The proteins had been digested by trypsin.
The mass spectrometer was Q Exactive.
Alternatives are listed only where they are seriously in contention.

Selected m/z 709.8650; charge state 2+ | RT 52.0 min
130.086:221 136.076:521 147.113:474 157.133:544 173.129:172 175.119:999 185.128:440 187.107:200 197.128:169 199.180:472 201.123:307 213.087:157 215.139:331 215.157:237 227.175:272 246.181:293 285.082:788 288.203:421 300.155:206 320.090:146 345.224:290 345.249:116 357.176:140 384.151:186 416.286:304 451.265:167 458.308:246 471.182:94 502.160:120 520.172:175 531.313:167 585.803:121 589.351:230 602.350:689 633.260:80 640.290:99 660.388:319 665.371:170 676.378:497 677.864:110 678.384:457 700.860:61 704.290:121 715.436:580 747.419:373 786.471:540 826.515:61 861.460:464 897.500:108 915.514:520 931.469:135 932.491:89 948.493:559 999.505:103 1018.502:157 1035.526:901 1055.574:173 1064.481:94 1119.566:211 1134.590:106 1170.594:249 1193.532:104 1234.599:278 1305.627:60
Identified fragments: 147.113 (y1) | 246.181 (y2) | 345.249 (y3) | 416.286 (y4) | 531.313 (y5) | 602.350 (y6) | 715.436 (y7) | 786.471 (y8) | 915.514 (y9) | 1119.566 (y11) | 1234.599 (y12) | 1305.627 (y13) | 185.128 (b2) | 300.155 (b3) | 357.176 (b4) | 633.260 (b6) | 704.290 (b7) | 130.086 (y1-NH3) | 897.500 (y9-H2O) | 1055.574 (y11-CH4SO) | 1170.594 (y12-CH4SO) | 640.290 (b7-CH4SO) | 157.133 (a2) | 677.864 (precursor-CH4SO^2) | 700.860 (precursor-H2O^2) | 320.090 (internal DGM[Oxidation])
Best match: IADGM[Oxidation]EAIADAVVK, probability 99%
PTMs: oxidation on M5; Elemental formula: C60H103N15O22S; Share of listed intensity explained: 38%; Bonds covered: 13 of 13; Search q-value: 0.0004; Neutral mass: 1417.715 Da; Order not fixed by the main ion series: none